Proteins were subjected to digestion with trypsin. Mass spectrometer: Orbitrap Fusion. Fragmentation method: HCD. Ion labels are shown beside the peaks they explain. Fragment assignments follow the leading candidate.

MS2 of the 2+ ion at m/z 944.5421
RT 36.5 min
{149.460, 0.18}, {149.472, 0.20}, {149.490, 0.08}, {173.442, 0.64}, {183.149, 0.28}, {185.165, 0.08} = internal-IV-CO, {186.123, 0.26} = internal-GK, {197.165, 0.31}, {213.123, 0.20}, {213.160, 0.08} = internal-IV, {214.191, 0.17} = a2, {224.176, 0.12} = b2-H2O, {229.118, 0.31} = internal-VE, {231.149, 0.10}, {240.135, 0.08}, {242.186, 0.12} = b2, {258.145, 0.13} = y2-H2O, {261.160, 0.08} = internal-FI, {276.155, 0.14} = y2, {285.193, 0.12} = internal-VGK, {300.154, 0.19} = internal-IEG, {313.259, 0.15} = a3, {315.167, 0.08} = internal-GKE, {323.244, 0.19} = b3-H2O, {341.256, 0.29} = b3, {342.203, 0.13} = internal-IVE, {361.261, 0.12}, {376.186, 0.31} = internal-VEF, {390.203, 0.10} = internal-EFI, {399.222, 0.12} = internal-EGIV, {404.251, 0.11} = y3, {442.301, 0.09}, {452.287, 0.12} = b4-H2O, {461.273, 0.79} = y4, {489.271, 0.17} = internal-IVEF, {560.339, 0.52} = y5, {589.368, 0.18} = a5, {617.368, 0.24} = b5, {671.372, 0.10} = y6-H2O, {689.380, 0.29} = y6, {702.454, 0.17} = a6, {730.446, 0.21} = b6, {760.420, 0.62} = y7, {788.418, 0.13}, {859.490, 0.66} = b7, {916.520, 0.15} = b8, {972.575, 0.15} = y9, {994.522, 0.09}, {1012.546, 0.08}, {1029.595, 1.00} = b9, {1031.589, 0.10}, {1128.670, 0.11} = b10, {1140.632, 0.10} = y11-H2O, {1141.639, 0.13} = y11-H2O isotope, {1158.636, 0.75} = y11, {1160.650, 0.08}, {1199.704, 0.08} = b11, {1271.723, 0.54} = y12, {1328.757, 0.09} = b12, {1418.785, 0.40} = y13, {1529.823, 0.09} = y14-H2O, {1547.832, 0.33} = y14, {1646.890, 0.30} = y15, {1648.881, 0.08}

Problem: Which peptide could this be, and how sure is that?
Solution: KIVEFIEGIVAEVGKEK
Conf.: near certain, 99%

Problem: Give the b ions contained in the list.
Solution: b2, b3, b5, b6, b7, b8, b9, b10, b11 and b12.

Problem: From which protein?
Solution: Polyribonucleotide nucleotidyltransferase (pnp, Q18BI4), residues 214 to 230.

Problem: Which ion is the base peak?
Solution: m/z: 1029.595 | Ion: b9 | Description: the first 9 residues (KIVEFIEGI), charge 1+